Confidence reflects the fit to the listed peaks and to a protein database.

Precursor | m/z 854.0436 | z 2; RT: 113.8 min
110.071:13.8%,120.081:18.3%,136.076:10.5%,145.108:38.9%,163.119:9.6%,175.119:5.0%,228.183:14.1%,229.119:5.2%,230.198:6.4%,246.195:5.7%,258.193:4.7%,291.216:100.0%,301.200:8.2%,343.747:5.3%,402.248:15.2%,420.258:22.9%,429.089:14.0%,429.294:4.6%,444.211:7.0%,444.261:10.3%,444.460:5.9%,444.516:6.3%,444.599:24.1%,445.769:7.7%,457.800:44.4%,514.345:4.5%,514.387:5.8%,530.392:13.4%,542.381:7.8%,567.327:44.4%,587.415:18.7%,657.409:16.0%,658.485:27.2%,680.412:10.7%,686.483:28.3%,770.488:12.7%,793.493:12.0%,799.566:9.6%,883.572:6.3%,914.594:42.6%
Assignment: (itraq4)-LK(itraq4)GVIDLIFEK(itraq4), 99%
Calculated mass: 1706.0708 Da
Precursor error: +1.1 ppm
Intensity explained: 72%
Bond coverage: 10 of 10
From protein: Eukaryotic translation initiation factor 4 gamma 1 (EIF4G1, Q04637)
Position in protein: 794-804
Residues the ladder does not order: none
Annotation:
- F immonium, 120.081
- whole tag, 145.108
- int(ID), 229.119
- a1, 230.198
- b1, 258.193
- y1, 291.216
- y2-18, 402.248
- y2, 420.258
- int(K(itraq4)GV), 429.294
- b6^2, 457.800
- b7^2, 514.345
- b2, 530.392
- int(K(itraq4)GVI), 542.381
- y3, 567.327
- b3, 587.415
- a4, 658.485
- y4, 680.412
- b4, 686.483
- y5, 793.493
- b5, 799.566
- b6, 914.594

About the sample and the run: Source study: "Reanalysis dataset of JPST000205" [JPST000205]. The sample analysed here came from Homo sapiens. Conditions of this sample: strain: HCT116; material: cells; health: colorectal cancer; itraq mix: metastatic clone (116, 117) vs non-metastatic parent clone (114, 115). Digestion of the proteins employed trypsin. These spectra were measured on LTQ Orbitrap Velos.